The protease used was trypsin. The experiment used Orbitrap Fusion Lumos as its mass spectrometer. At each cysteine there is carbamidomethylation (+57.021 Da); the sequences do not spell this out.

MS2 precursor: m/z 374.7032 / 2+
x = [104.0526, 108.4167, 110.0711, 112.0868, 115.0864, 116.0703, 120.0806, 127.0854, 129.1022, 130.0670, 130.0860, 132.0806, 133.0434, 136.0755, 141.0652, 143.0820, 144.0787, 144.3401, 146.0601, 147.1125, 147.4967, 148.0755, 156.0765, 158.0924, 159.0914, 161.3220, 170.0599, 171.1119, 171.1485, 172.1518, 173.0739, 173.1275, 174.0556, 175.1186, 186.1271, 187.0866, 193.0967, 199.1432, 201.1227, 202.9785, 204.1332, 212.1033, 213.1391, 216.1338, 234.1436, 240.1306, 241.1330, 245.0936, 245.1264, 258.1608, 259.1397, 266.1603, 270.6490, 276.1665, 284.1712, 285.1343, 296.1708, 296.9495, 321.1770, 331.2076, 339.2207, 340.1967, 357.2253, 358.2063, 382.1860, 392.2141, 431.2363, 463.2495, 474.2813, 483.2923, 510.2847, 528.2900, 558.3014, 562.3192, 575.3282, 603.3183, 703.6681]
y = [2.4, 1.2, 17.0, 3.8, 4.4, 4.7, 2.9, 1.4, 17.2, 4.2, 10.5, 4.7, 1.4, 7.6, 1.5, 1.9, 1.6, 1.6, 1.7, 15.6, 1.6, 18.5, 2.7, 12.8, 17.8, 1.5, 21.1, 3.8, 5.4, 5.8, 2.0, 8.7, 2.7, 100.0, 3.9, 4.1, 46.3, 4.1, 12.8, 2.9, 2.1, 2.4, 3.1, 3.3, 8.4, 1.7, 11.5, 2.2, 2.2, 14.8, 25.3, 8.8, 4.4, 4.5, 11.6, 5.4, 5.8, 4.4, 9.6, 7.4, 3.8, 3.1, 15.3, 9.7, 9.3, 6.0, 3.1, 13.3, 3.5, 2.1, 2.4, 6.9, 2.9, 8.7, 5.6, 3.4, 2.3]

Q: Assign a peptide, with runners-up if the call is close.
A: WVAASSK
How sure: 99%

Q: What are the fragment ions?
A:
- 129.1022: y1-H2O
- 130.0860: y1-NH3
- 147.1125: y1
- 159.0914: Imm-W
- 216.1338: y2-H2O
- 234.1436: y2
- 258.1608: a2
- 321.1770: y3
- 392.2141: y4
- 463.2495: y5
- 562.3192: y6

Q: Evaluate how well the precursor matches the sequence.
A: theoretical_mz=374.7030; error=+0.4 ppm.

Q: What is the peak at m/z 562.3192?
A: That peak, m/z 562.3192, is y6: the last 6 residues (VAASSK), charge 1+.

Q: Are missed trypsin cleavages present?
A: None were missed.